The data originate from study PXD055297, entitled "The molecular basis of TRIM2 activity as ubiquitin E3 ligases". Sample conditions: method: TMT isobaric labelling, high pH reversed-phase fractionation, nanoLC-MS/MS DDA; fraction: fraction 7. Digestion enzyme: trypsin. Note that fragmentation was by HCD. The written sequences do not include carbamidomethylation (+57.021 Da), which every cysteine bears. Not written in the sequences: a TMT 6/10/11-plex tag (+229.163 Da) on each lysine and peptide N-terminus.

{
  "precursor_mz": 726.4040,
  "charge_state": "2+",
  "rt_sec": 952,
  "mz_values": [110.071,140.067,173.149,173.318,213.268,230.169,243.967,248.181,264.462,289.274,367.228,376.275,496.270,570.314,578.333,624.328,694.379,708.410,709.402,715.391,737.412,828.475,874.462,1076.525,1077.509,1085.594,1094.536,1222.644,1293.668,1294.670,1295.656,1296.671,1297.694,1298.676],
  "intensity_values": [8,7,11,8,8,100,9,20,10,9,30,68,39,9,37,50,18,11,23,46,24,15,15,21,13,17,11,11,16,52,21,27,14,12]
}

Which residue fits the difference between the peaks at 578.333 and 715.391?
Delta = 137.058; match: histidine (H) (residue mass 137.059).

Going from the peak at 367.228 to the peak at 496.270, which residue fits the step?
Between the peaks lies a gap of 129.042, matching glutamate (E), for which the residue mass is 129.043.

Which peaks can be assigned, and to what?
H immonium (110.071), tag ion (230.169), b1 (367.228), y1 (376.275), b2 (496.270), y3 (578.333), b3 (624.328), y4 (715.391), b4 (737.412), y5 (828.475), b7 (1076.525)

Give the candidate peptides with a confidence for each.
HEQIHSDK, 0.99

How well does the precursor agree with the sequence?
Error in ppm: 0.0 (calculated m/z 726.4040).